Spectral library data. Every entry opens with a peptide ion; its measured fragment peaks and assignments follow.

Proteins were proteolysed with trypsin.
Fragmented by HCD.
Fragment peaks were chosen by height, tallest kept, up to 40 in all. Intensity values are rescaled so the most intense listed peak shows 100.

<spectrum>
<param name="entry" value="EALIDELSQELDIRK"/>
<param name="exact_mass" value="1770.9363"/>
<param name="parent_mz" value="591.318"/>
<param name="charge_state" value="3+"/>
<mz_values>110.072 120.081 129.103 130.087 136.076 147.114 157.097 159.093 172.109 173.093 173.129 175.120 183.150 185.129 199.181 201.088 201.124 205.101 211.145 215.140 229.119 233.097 233.166 245.078 256.167 319.178 358.163 390.215 416.300 522.305 534.821 574.339 637.333 673.355 677.328 773.462 901.515 971.579 988.546 1065.550</mz_values>
<intensity_values>31.46 100.00 37.61 20.72 82.63 27.93 11.82 14.69 21.00 17.25 12.33 36.30 30.18 14.35 17.52 14.04 14.49 13.93 17.25 14.93 12.31 11.17 14.89 21.24 21.96 40.36 14.01 28.82 16.52 18.39 30.78 35.10 23.97 12.31 17.94 10.98 12.97 36.27 23.31 11.50</intensity_values>
<label>"" "" "y1-H2O" "y1-NH3" "" "y1" "" "" "" "a2" "" "" "" "" "" "b2" "" "" "" "" "" "" "" "" "" "" "" "" "y3" "" "" "" "" "y11 2+" "" "y6" "y7" "" "y8" ""</label>
</spectrum>
Confidence: 99%